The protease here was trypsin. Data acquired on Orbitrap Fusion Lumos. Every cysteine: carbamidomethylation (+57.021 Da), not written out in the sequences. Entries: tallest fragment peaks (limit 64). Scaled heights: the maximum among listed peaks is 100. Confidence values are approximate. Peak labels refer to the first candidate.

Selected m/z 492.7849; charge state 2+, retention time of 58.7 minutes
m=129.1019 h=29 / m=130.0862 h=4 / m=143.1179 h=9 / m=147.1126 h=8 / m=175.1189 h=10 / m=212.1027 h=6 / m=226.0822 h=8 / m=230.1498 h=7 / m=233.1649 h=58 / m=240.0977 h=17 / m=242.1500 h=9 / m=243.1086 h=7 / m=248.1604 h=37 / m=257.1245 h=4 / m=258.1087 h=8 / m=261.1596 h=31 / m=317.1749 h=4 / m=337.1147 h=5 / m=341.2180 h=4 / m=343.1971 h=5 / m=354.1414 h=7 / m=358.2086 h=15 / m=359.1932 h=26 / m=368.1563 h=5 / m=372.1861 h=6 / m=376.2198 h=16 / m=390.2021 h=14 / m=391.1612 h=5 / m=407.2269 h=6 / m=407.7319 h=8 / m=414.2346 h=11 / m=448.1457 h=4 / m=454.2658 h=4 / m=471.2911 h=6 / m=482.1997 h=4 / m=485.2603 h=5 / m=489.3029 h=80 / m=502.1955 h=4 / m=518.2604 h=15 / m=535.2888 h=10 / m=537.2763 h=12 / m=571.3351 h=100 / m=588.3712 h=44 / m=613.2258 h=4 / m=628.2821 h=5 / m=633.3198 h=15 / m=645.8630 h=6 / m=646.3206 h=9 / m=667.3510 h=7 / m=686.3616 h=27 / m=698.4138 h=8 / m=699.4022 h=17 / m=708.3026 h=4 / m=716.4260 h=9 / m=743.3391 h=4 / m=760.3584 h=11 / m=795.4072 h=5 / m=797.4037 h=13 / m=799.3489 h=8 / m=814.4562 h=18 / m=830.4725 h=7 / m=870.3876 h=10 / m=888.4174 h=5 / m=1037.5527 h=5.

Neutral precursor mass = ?
983.555 Da, found by subtracting 1.00728 from the m/z and multiplying the difference by 2.

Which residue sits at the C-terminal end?
That is arginine (R).

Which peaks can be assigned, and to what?
175.1189: y1
571.3351: y4
686.3616: y5
814.4562: y6
407.7319: y6^2+
414.2346: b4
143.1179: a2
454.2658: int. LKDP

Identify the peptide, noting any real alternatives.
  GLKDPWLR (98%)
Probable co-eluting peptide: FLEQQNQVLQTK, 3+, precursor 492.60. Ions: y1 147.1126, y2 248.1604, b2 261.1596, y3 376.2198, b3 390.2021, y4 489.3029, b4 518.2604, y5 588.3712, b5 646.3206, y6 716.4260, b6 760.3584, y7 830.4725, b7 888.4174